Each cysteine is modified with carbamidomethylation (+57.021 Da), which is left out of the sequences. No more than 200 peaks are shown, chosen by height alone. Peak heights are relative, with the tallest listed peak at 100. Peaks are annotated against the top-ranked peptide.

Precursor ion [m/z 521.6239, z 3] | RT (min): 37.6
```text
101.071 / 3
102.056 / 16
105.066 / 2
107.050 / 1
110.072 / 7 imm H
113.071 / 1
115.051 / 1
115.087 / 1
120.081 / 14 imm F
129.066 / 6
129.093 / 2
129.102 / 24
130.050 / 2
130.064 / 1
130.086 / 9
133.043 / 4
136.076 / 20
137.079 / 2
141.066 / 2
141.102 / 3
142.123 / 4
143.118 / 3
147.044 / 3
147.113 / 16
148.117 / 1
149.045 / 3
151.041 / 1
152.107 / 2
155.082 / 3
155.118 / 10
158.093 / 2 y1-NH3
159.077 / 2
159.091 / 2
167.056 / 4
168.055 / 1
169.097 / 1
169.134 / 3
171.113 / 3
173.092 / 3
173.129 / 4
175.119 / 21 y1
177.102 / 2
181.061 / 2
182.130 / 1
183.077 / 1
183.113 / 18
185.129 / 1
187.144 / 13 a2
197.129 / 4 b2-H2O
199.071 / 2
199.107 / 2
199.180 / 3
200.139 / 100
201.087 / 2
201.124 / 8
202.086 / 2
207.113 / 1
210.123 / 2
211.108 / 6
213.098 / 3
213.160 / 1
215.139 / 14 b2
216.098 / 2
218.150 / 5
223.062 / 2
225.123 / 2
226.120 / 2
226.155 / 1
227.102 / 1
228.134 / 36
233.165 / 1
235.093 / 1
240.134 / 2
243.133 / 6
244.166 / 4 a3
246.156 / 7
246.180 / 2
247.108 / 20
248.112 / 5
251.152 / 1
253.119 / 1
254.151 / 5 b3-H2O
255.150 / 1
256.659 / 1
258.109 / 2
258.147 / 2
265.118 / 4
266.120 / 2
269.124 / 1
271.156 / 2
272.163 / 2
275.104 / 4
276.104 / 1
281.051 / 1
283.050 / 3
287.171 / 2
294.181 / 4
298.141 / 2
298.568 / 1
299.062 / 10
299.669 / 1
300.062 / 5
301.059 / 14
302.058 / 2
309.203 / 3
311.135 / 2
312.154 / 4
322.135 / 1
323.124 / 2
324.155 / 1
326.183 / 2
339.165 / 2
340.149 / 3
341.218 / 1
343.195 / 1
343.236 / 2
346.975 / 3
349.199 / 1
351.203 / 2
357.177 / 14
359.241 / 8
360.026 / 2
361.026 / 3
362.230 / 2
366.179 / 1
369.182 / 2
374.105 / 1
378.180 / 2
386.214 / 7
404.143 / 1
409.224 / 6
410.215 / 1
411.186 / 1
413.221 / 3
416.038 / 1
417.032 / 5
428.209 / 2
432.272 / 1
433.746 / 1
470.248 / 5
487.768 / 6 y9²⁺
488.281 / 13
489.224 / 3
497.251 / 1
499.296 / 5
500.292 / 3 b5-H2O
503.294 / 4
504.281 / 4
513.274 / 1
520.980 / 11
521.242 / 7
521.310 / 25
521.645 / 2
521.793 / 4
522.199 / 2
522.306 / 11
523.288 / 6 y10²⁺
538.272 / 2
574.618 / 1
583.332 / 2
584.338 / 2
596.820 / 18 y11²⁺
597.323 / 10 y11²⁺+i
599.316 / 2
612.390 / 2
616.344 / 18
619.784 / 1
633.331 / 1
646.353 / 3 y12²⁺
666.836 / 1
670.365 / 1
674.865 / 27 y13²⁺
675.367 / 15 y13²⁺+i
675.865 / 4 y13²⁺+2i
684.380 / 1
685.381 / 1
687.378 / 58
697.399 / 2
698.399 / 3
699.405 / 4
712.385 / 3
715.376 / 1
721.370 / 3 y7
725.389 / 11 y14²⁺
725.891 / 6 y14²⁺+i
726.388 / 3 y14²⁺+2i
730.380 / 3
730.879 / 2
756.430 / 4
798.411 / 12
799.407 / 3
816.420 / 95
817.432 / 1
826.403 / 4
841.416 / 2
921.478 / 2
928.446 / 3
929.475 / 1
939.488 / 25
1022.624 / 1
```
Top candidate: LTGVFAPRPSAGPHR - near certain, 99%
Monoisotopic mass: 1561.8477 Da
Error: +1.4 ppm
Explained intensity: 17%
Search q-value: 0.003
Organism: Mus musculus
Measured neutral mass: 1561.850 Da
Residues the ladder does not order: P7-R8, P9-H14

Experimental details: The biological source of the sample is Mus musculus. Conditions of this sample: strain: E14 mouse embryonic stem cells; material: cell lysate; genotype: stable expression of human PADI4; extract: cyclic peptide pull-down. enzyme=trypsin. Instrument: Q Exactive; fragmentation: HCD.